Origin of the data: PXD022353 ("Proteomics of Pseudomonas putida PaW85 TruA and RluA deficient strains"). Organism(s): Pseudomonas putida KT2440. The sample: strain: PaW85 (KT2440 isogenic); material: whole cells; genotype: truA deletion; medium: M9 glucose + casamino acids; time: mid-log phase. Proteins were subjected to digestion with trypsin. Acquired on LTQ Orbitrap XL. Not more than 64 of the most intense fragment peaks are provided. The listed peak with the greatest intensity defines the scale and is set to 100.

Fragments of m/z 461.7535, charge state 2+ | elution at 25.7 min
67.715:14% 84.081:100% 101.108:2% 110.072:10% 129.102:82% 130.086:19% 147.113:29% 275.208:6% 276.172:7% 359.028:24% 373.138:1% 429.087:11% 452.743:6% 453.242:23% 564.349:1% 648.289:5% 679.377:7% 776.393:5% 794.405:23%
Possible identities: {"KDDAAFKK": "98%"}
Modified residues: none | Elemental formula: C41H67N11O13 | Mass error: +0.5 ppm | Share of listed intensity explained: 81% | Source protein: Glutamate / aspartate ABC transporter-periplasmic binding protein (gltI, Q88NY2) | Residues: 240-247 | Organism: Pseudomonas putida | Residues the ladder does not order: A4-F6
Annotation:
mz,ion
84.081,K-NH3 immonium
101.108,a1
129.102,y1-H2O
130.086,y1-NH3
147.113,y1
275.208,y2
373.138,internal DDAA
452.743,precursor-H2O²⁺
453.242,precursor-NH3²⁺
564.349,y5
679.377,y6
776.393,b7
794.405,y7